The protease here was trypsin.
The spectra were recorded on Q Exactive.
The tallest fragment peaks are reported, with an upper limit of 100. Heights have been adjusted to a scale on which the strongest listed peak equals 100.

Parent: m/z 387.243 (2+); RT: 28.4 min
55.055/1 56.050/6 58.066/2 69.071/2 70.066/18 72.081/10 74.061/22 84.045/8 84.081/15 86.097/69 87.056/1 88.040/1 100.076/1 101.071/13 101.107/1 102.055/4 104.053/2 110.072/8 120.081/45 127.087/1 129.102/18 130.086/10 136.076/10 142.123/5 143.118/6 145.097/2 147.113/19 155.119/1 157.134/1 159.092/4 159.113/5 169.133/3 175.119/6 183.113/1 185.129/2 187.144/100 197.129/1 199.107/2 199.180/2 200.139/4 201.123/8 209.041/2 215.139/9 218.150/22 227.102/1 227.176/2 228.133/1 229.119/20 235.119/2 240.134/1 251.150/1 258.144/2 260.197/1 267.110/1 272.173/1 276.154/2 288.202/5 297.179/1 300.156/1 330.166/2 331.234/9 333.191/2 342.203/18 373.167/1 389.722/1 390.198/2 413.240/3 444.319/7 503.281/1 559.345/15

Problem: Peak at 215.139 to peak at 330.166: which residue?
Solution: gap=115.027; residue=aspartate (D); residue mass=115.027

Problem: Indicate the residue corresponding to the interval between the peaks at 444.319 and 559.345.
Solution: Gap 115.026: aspartate (D), residue mass 115.027.

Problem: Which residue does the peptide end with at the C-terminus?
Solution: Residue: lysine (K).

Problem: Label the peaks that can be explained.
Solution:
147.113	y1
218.150	y2
331.234	y3
444.319	y4
559.345	y5
215.139	b2
330.166	b3
129.102	y1-H2O
130.086	y1-NH3
200.139	y2-H2O
201.123	y2-NH3
197.129	b2-H2O
74.061	a1
187.144	a2
157.134	int(LA-CO)
185.129	int(LA)
199.180	int(LL-CO)
227.176	int(LL)
229.119	int(ID)
342.203	int(IDL)
413.240	int(DLLA)
84.081	Imm-K-NH3
86.097	Imm-L/I
88.040	Imm-D
101.107	Imm-K

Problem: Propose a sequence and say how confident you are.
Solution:
- TIDLLAK | 0.95

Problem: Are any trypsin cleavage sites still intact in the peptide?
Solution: Missed sites: 0.

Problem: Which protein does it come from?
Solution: Uncharacterized protein (M513_00273, A0A085MPG4), residues 167 to 173 (other genes whose proteins hold it: 1).

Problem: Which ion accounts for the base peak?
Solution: The signal at m/z 187.144 corresponds to a2, namely the first 2 residues (TI), charge 1+, minus CO.